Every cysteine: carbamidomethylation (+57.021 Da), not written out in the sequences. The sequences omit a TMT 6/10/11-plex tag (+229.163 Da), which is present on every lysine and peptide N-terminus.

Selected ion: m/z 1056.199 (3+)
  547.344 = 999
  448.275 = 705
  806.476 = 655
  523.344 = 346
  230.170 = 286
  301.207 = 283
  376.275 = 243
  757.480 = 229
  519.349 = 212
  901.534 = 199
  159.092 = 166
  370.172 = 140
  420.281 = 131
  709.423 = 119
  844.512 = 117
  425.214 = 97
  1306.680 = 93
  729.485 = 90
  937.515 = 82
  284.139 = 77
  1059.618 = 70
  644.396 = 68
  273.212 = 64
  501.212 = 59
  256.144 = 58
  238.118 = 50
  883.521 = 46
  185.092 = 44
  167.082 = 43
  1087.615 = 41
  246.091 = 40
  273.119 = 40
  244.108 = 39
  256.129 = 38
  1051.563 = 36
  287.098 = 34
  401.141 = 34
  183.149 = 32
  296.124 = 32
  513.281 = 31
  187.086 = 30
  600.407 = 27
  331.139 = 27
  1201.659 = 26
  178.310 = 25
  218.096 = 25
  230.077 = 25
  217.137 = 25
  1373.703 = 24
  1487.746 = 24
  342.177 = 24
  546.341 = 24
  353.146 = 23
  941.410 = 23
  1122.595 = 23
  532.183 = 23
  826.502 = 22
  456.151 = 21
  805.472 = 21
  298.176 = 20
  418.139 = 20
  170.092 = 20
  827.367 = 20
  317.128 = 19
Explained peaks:
- 376.275: y1 +K
- 523.344: y2 +F
- 709.423: y3 +W
- 806.476: y4 +P
- 937.515: y5 +M
- 1051.563: y6 +N
- 1122.595: y7 +A
- 1306.680: y9 +PS
- 301.207: b1 +A
- 448.275: b2 +F
- 547.344: b3 +V
- 644.396: b4 +P
- 757.480: b5 +I
- 844.512: b6 +S
- 901.534: b7 +G
- 1087.615: b8 +W
- 1201.659: b9 +N
- 1373.703: b11 +GD
- 1487.746: b12 +N
- 826.502: b6-H2O
- 883.521: b7-H2O
- 273.212: a1
- 420.281: a2
- 519.349: a3
- 729.485: a5
- 1059.618: a8
- 167.082: int(PS-H2O)
- 185.092: int(PS)
- 218.096: int(NM-CO)
- 230.077: int(DN)
- 238.118: int(PSA-H2O)
- 244.108: int(GW)
- 246.091: int(NM)
- 256.129: int(PSA)
- 256.144: int(PW-CO)
- 273.119: int(SAN)
- 284.139: int(PW)
- 287.098: int(NGD)
- 298.176: int(PIS)
- 317.128: int(ANM)
- 331.139: int(SGW)
- 370.172: int(PSAN)
- 401.141: int(NGDN)
- 418.139: int(GDNM)
- 501.212: int(PSANM)
- 159.092: W immonium
- 230.170: tag ion
Top candidate: AFVPISGWNGDNMLEPSANMPWFK, probability 99%
Chemical formula: C141[13C]8H218N32[15N]2O38S2
Theoretical neutral mass: 3165.5822 Da
Share of listed intensity explained: 93%
Cleavages seen: 19 of 23
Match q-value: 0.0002
Protein match: Elongation factor 1-alpha 1 (Eef1a1, P10126)
Protein's organism: Mus musculus
Observed mass: 3165.575 Da
Peptide ends: one end was not made by the enzyme

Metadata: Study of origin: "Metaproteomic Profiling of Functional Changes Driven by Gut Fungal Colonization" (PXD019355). The biological material was derived from Mus musculus. Sample details: material: jejunal tissue. Protease: trypsin. Measured on Orbitrap Fusion Lumos (HCD).